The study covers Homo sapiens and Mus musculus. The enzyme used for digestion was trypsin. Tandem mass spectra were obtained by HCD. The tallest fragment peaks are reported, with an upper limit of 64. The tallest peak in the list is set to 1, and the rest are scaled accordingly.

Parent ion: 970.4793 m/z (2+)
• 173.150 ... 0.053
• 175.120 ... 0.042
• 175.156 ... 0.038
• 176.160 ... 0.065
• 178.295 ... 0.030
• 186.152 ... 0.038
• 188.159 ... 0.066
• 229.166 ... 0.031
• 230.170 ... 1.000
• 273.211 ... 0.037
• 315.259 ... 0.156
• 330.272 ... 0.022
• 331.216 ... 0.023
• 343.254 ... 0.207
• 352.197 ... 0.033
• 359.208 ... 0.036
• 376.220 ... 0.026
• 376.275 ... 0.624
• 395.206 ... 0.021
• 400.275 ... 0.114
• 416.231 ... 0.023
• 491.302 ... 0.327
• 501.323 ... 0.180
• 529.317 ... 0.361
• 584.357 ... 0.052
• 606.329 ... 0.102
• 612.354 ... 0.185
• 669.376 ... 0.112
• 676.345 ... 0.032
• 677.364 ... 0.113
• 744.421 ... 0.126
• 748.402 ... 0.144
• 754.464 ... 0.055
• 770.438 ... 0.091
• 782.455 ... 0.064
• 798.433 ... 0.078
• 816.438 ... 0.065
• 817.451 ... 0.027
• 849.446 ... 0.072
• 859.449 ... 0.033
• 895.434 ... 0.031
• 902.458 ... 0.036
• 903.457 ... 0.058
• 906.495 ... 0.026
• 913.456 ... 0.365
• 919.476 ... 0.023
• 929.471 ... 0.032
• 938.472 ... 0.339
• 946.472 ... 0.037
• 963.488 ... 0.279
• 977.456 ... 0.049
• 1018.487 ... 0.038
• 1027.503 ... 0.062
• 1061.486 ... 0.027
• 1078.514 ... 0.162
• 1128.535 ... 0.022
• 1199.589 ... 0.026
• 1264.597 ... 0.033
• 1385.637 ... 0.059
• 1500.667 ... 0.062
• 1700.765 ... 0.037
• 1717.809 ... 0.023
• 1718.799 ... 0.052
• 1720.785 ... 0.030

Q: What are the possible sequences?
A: (+229.16)-LGEM(+15.99)WN(+0.98)NTAADDK(+229.16) (almost certain, 99%)

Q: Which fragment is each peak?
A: 230.170: tag ion; 376.275: y1; 913.456: b6-CH4SO; 529.317: b3; 938.472: p-CH4SO 2+; 491.302: y2; 963.488: y7; 343.254: b1; 612.354: b4-CH4SO; 501.323: a3; 1078.514: y8; 315.259: a1; 748.402: y5; 400.275: b2; 677.364: y4; 606.329: y3; 798.433: b5-CH4SO; 849.446: y6; 1500.667: b12-CH4SO; 1027.503: b7-CH4SO; 977.456: b6; 946.472: y7-NH3; 1264.597: y9; 676.345: b4; 1061.486: y8-NH3; 1199.589: b9-CH4SO

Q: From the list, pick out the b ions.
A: b1, b2, b3, b4 and b6.